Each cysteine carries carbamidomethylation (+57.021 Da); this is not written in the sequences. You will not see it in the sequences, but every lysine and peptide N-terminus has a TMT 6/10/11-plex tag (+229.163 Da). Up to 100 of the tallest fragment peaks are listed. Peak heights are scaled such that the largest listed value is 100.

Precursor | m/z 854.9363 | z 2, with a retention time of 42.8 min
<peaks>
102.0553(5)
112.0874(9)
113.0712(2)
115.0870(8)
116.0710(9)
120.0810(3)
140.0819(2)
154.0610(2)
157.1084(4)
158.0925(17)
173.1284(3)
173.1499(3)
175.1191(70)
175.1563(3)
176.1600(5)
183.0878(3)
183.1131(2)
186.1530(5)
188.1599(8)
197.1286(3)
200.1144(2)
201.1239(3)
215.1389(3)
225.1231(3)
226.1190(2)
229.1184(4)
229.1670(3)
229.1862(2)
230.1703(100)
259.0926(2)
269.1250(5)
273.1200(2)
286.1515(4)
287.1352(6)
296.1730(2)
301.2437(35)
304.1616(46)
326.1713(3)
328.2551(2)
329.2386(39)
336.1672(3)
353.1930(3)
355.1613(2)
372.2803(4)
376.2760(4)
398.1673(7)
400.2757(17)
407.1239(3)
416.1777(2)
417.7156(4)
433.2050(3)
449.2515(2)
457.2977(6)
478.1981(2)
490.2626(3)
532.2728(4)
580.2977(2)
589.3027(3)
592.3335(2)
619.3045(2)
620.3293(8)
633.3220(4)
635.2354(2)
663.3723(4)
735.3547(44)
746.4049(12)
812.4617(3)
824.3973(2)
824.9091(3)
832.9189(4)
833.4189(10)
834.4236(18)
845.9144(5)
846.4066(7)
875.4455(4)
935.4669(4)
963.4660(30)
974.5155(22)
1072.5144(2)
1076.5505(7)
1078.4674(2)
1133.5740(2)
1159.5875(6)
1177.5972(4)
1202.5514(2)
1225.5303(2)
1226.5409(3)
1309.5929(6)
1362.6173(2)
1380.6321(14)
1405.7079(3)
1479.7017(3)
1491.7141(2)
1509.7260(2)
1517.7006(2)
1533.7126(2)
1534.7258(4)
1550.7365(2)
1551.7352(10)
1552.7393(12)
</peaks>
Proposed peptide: VAGM(diox)DVELTVEER
Probability: 0.90
Molecular formula: C68[13C]4H122N17[15N]O27S; Calculated monoisotopic mass: 1707.8552 Da; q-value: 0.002; Protein: 14-3-3 protein epsilon (Ywhae, P62259); Protein positions: 30-42; Residues whose order the peaks leave open: none
Assigned peaks:
102.0553 immonium E
112.0874 immonium R-NH3
157.1084 y(1)-H2O
158.0925 y(1)-NH3
173.1284 int. TV-CO
175.1191 y(1)
183.1131 int. TV-H2O
197.1286 int. LT-H2O
201.1239 int. TV
215.1389 int. LT
229.1184 int. VE
230.1703 intact tag
259.0926 int. EE
286.1515 y(2)-H2O
287.1352 y(2)-NH3
301.2437 a(1)
304.1616 y(2)
329.2386 b(1)
372.2803 a(2)
400.2757 b(2)
407.1239 int. AGM(diox)D
416.1777 y(3)-NH3
433.2050 y(3)
457.2977 b(3)
532.2728 y(4)
592.3335 a(4)
620.3293 b(4)
633.3220 y(5)
735.3547 b(5)
746.4049 y(6)
834.4236 b(6)
875.4455 y(7)
935.4669 a(7)
963.4660 b(7)
974.5155 y(8)
1072.5144 y(9)-NH3
1076.5505 b(8)
1159.5875 b(9)-H2O
1177.5972 b(9)
1309.5929 y(11)
1362.6173 y(12)-H2O
1380.6321 y(12)
1405.7079 b(11)

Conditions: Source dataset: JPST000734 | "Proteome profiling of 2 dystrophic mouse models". The sample was sourced from Mus musculus. Enzyme used for proteolysis: trypsin. Fragmentation was carried out by HCD, with Q Exactive as the instrument.